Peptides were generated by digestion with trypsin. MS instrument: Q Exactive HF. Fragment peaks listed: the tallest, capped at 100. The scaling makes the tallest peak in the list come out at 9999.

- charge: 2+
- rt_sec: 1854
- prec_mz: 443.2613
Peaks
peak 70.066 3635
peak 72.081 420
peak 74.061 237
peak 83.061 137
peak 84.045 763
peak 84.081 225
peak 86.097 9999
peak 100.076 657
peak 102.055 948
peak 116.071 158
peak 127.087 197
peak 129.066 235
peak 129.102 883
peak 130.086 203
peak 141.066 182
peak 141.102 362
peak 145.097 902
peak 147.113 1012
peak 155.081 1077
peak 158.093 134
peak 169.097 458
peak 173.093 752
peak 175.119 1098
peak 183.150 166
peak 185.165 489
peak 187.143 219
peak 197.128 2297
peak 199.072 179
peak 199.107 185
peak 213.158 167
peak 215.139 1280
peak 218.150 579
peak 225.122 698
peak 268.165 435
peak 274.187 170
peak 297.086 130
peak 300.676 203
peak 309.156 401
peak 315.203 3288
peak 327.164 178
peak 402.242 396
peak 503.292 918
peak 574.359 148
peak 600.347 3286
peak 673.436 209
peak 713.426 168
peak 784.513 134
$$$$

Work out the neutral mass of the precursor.
With 1.00728 as the proton mass, (m/z − 1.00728) × 2 = 884.508 Da.

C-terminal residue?
R, that is, arginine.

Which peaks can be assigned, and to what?
ion	m/z
Imm-P	70.066
Imm-V	72.081
Imm-T	74.061
Imm-Q-NH3	84.045
Imm-L/I	86.097
a2	145.097
b2-H2O	155.081
y1-NH3	158.093
b2	173.093
y1	175.119
internal TL-CO	187.143
internal TL-H2O	197.128
internal PT	199.107
internal TL	215.139
b3-H2O	268.165
y2	274.187
y5 2+	300.676
internal PTQ-H2O	309.156
internal PTQ	327.164
y3	402.242
y4	503.292
y5	600.347
y6	713.426

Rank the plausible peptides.
ATLPTQVR - near certain, 99%